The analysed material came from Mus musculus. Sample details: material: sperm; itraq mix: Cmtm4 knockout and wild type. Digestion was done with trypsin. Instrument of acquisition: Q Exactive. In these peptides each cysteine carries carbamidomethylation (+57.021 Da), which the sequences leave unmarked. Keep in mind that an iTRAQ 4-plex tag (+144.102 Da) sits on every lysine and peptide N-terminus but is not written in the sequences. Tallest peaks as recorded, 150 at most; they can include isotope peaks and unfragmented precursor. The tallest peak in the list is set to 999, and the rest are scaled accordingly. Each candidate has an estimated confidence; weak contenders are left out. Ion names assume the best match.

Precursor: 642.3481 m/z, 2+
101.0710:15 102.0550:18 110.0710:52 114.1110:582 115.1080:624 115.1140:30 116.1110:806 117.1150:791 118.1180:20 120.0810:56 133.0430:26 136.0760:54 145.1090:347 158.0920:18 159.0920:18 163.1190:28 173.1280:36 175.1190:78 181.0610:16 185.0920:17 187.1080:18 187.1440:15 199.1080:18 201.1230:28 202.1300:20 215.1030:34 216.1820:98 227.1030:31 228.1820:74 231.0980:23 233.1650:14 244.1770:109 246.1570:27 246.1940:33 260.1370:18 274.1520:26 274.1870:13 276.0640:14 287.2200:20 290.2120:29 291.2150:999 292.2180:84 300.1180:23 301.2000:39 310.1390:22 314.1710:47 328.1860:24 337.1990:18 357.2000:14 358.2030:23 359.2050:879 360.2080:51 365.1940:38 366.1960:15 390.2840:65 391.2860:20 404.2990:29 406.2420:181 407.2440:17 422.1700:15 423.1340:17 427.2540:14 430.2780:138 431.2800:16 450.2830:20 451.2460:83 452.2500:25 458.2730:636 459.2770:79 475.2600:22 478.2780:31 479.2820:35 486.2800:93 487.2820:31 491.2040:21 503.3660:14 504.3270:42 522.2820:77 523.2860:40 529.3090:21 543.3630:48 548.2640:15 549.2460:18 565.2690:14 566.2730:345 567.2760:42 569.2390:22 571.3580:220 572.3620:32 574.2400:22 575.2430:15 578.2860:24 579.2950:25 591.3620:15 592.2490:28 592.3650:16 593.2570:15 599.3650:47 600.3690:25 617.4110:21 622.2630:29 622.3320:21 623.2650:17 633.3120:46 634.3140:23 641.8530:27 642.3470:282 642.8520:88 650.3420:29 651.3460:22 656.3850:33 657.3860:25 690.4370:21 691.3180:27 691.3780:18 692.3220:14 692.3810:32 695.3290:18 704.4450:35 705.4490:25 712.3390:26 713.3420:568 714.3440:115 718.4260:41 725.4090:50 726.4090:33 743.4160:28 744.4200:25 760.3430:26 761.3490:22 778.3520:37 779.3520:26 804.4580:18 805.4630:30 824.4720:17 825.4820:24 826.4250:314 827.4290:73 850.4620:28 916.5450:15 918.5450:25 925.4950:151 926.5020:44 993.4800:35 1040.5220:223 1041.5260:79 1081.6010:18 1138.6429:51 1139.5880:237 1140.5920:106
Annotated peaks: reporter ion (114.1110) | reporter ion (115.1080) | reporter ion (115.1140) | reporter ion (116.1110) | reporter ion (117.1150) | reporter ion 13C (118.1180) | Imm-F (120.0810) | Imm-C(cam) (133.0430) | intact tag (145.1090) | int DV-CO (187.1080) | int DV (215.1030) | a1+ (216.1820) | b1+ (244.1770) | y1-NH3+ (274.1870) | int CD (276.0640) | y1+ (291.2150) | y1+ 13C (292.2180) | int DVI (328.1860) | b2+ (359.2050) | b2+ 13C (360.2080) | y2+ (406.2420) | y2+ 13C (407.2440) | int FCD (423.1340) | a3+ (430.2780) | a3+ 13C (431.2800) | b3+ (458.2730) | b3+ 13C (459.2770) | a4+ (543.3630) | y3-H2O+ (548.2640) | y3-NH3+ (549.2460) | y3+ (566.2730) | y3+ 13C (567.2760) | b4+ (571.3580) | b4+ 13C (572.3620) | precursor++ (642.3470) | precursor++ 13C (642.8520) | y4-H2O+ (695.3290) | y4+ (713.3420) | y4+ 13C (714.3440) | b5+ (718.4260) | y5+ (826.4250) | y5+ 13C (827.4290) | y6+ (925.4950) | y6+ 13C (926.5020) | b7+ (993.4800) | y7+ (1040.5220) | y7+ 13C (1041.5260)
Rank 1: VDVIFCDK
Confidence: 99%
Modifications: only the fixed ones
Molecular formula: C52[13C]6H94N12[15N]2O16S
Calculated monoisotopic mass: 1282.6835 Da
Precursor error: -1.4 ppm
Matched intensity: 74%
Backbone bonds with an ion: 7 of 7
Organism: Mus musculus